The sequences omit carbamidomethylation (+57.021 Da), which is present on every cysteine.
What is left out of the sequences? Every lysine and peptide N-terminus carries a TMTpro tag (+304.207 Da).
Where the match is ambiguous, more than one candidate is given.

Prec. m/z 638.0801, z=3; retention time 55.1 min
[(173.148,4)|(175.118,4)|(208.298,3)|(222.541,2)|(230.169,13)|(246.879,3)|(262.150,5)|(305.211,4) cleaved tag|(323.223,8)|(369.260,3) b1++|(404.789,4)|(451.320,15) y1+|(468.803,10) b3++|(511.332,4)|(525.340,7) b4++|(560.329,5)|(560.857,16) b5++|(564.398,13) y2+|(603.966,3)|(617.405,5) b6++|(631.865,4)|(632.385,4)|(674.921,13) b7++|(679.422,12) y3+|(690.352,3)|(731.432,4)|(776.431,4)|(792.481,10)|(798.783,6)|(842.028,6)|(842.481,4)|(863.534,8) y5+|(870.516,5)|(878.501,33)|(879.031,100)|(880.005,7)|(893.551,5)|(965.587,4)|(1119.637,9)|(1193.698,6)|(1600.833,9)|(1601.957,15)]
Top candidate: KAQIAIDIK (99%)
Modifications: only the fixed ones
Chemical formula: C69[13C]21H157N15[15N]6O22
Theoretical neutral mass: 1911.2339 Da
Mass error: -8.0 ppm
Cleavages seen: 7 of 8
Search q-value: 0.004

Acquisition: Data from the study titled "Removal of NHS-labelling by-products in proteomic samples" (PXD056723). Species listed for the study: Homo sapiens and Bos taurus. Sample conditions: strain: Expi293; material: cell line tryptic peptides; treatment: Tris quench. Proteolysis was carried out with trypsin. Instrument: Orbitrap Ascend; fragmentation: HCD.